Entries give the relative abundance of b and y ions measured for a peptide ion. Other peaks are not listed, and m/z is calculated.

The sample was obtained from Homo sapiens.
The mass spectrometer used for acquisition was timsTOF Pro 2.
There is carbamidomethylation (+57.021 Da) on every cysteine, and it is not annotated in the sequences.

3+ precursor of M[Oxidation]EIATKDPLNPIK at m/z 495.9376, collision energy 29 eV
260.197 100 y2
277.085 63 b2
341.218 55 y6(2+)
357.250 52 y3
390.169 56 b3
403.192 41 b7(2+)
462.779 63 y8(2+)
471.293 49 y4
513.303 47 y9(2+)
548.822 61 y10(2+)
584.377 36 y5
605.364 56 y11(2+)
669.885 39 y12(2+)
681.429 40 y6
796.456 24 y7
805.376 35 b7
924.551 36 y8
1129.556 30 b10

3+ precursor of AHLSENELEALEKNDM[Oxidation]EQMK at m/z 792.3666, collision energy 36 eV
278.153 79 y2
322.187 61 b3
409.219 64 b4
512.241 77 b9(2+)
520.231 100 y8(2+)
547.759 86 b10(2+)
584.752 93 y9(2+)
604.301 63 b11(2+)
652.305 75 b6
676.813 72 y11(2+)
682.290 37 y5
781.348 82 b7
862.398 65 y14(2+)
894.432 53 b8
911.360 53 y7
919.419 100 y15(2+)
983.940 93 y16(2+)
1023.474 41 b9
1027.456 68 y17(2+)
1083.998 54 y18(2+)

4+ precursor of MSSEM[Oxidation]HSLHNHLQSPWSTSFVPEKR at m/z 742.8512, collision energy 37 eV
303.214 72 y2
431.743 46 y7(2+)
432.257 37 y3
525.783 36 y9(2+)
529.309 100 y4
582.190 23 b5
628.378 73 y5
654.266 52 b11(2+)
667.349 48 y11(2+)
710.808 61 b12(2+)
774.838 43 b13(2+)
775.446 67 y6
818.354 39 b14(2+)
831.436 44 y14(2+)
862.478 72 y7
866.880 45 b15(2+)
899.965 25 y15(2+)
959.920 37 b16(2+)
963.526 55 y8
1003.436 45 b17(2+)
1025.516 8 y17(2+)
1050.558 28 y9
1056.424 18 b9
1097.476 41 b19(2+)
1170.467 24 b10
1220.544 29 b21(2+)
1236.637 20 y10
1307.526 44 b11
1397.639 16 b24(2+)

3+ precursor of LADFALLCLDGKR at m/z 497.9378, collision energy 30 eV
300.155 14 b3
303.214 12 y2
360.235 44 y3
374.692 18 y6(2+)
431.234 13 y7(2+)
447.224 12 b4
475.262 32 y4
487.776 30 y8(2+)
518.261 13 b5
523.295 11 y9(2+)
588.346 59 y5
596.829 16 y10(2+)
631.345 8 b6
654.342 13 y11(2+)
689.861 16 y12(2+)
744.429 10 b7
748.377 100 y6
861.461 26 y7
974.545 16 y8
1045.582 13 y9
1192.651 8 y10

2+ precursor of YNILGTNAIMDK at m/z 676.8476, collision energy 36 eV
262.140 4 y2
278.114 92 b2
391.198 35 b3
393.180 19 y3
504.282 25 b4
506.264 13 y4
577.301 28 y5
662.351 15 b6
691.344 41 y6
776.394 12 b7
792.392 15 y7
847.431 15 b8
849.413 100 y8
962.498 51 y9
1075.582 32 y10
1091.555 14 b10
1189.625 13 y11

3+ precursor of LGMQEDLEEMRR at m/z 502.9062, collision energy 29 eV
417.219 15 y6(2+)
474.732 21 y7(2+)
539.253 14 y8(2+)
591.303 14 y4
603.283 18 y9(2+)
668.803 24 y10(2+)
674.281 11 b6
697.314 100 y11(2+)
720.346 15 y5
833.430 7 y6
1077.499 6 y8

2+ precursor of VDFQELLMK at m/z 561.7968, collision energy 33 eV
278.153 60 y2
391.237 70 y3
504.321 73 y4
619.272 56 b5
633.364 100 y5
732.356 35 b6
761.423 85 y6
908.491 46 y7
1023.518 68 y8

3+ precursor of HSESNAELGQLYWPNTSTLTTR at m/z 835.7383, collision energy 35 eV
591.346 59 y5
665.307 100 b12(2+)
670.336 40 y11(2+)
726.878 100 y12(2+)
758.347 53 b13(2+)
779.426 46 y7
990.521 73 y9
1053.460 64 b10
1329.607 37 b12

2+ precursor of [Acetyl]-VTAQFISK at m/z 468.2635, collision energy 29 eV
243.134 30 b2
347.229 64 y3
442.230 39 b4
494.297 57 y4
622.356 100 y5
693.393 44 y6
789.414 17 b7
794.441 3 y7

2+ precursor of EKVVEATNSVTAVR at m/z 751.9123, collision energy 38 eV
258.145 83 b2
357.213 34 b3
456.282 12 b4
632.373 57 y6
656.361 60 b6
746.416 33 y7
757.409 35 b7
918.500 100 y9
1047.543 47 y10
1057.552 44 b10
1146.611 70 y11
1245.680 50 y12

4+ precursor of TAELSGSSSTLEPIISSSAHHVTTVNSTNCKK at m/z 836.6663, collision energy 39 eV
302.135 99 b3
415.219 64 b4
502.251 65 b5
559.272 25 b6
650.329 48 y5
763.381 52 y13(2+)
851.404 55 y7
921.416 41 b10
929.447 58 y17(2+)
950.472 48 y8
978.481 74 b20(2+)
985.989 95 y18(2+)
1091.058 33 y20(2+)
1147.069 100 b23(2+)
1152.568 21 y10
1155.579 45 y21(2+)
1163.543 47 b12

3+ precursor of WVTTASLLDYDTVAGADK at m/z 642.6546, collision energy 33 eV
461.235 52 y5
470.225 72 y9(2+)
560.304 70 y6
661.352 100 y7
759.404 36 b7
939.442 44 y9
987.515 31 b9
1054.469 44 y10

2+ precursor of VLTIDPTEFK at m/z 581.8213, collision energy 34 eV
294.181 14 y2
314.207 38 b3
423.224 42 y3
621.324 100 y5
736.351 33 y6
849.435 32 y7
950.483 50 y8
1063.567 17 y9

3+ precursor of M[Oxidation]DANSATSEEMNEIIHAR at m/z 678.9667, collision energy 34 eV
246.156 81 y2
263.070 31 b2
334.107 69 b3
369.716 68 y6(2+)
383.215 50 y3
426.738 58 y7(2+)
448.150 50 b4
492.258 67 y8(2+)
496.299 70 y4
535.182 100 b5
556.779 56 y9(2+)
606.219 45 b6
609.383 48 y5
621.301 56 y10(2+)
664.817 50 y11(2+)
707.266 24 b7
715.341 58 y12(2+)
738.426 49 y6
750.859 38 y13(2+)
794.299 48 b8
794.375 55 y14(2+)
851.397 48 y15(2+)
852.469 34 y7
886.915 41 y16(2+)
923.341 28 b9
944.429 66 y17(2+)
983.509 69 y8
1052.384 24 b10
1112.552 23 y9
1241.594 37 y10
1539.594 25 b14